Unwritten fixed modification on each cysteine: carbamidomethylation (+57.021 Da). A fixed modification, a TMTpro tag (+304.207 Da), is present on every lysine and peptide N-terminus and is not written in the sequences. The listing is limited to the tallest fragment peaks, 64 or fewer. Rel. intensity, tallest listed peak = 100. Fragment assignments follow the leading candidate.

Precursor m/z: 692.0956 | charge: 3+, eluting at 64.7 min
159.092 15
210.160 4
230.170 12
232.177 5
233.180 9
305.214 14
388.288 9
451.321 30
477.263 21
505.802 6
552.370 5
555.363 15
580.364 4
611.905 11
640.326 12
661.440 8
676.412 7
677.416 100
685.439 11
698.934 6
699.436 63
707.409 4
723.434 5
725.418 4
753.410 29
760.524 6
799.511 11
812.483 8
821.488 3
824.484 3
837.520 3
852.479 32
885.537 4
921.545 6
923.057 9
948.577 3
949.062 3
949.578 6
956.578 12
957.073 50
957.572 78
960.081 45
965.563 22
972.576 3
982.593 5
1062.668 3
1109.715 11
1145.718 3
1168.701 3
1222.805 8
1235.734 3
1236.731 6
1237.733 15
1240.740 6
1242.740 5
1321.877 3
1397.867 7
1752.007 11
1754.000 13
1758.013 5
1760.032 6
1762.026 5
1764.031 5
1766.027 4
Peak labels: 451.321 (y1 +K); 580.364 (y2 +E); 677.416 (y3 +P); 1109.715 (y4 +K); 555.363 (y4^2); 1222.805 (y5 +L); 611.905 (y5^2); 1321.877 (y6 +V); 661.440 (y6^2); 799.511 (y8^2 +YL); 477.263 (b2 +GD); 640.326 (b3 +Y); 753.410 (b4 +L); 852.479 (b5 +V); 965.563 (b6 +L); 1397.867 (b7 +K); 699.436 (b7^2); 812.483 (b9^2 +PE); 725.418 (a4); 824.484 (a5); 305.214 (whole tag)
Leading candidate: GDYLVLKPEK (confidence 99%)
Modifications: only the fixed ones
Elemental formula: C78[13C]21H163N15[15N]6O25
Theoretical neutral mass: 2073.2656 Da
Intensity explained: 49%
Cleavages seen: 8 of 9
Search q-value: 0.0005
Stretches of unproven order: G1-D2

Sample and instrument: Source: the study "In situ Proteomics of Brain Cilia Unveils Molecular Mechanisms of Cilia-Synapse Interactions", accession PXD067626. Sample from Mus musculus. Experimental condition: extract: streptavidin-enriched biotinylated proteins; fraction: fraction 8. Proteolytic enzyme: trypsin. Fragmentation: HCD.